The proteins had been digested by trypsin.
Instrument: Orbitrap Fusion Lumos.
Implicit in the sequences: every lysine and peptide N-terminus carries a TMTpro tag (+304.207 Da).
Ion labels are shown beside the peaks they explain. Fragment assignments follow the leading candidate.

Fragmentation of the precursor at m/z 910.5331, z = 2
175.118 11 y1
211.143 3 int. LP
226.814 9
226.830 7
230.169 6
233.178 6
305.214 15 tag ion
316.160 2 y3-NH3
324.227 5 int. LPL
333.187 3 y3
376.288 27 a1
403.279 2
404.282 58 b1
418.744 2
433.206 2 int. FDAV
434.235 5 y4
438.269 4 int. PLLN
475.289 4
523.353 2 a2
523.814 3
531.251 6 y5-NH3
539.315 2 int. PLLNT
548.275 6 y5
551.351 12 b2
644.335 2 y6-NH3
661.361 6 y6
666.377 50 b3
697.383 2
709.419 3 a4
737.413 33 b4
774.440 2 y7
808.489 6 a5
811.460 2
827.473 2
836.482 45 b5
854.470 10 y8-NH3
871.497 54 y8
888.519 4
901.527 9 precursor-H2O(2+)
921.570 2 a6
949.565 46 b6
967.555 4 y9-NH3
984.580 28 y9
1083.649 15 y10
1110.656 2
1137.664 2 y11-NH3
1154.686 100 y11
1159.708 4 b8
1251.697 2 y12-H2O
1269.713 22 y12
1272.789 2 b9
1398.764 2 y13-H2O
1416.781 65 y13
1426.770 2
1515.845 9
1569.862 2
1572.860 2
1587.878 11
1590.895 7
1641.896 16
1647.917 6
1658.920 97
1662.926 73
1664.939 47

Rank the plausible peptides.
VFDAVLPLLNTSAR
ID confidence: high, 99%

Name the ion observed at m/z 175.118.
At m/z 175.118 the ion is y1, which denotes the last residue (R), charge 1+.

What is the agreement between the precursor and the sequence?
The error is -0.6 ppm relative to the theoretical m/z of 910.5337.

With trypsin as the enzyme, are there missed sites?
No, none.

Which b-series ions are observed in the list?
b1, b2, b3, b4, b5, b6, b8 and b9.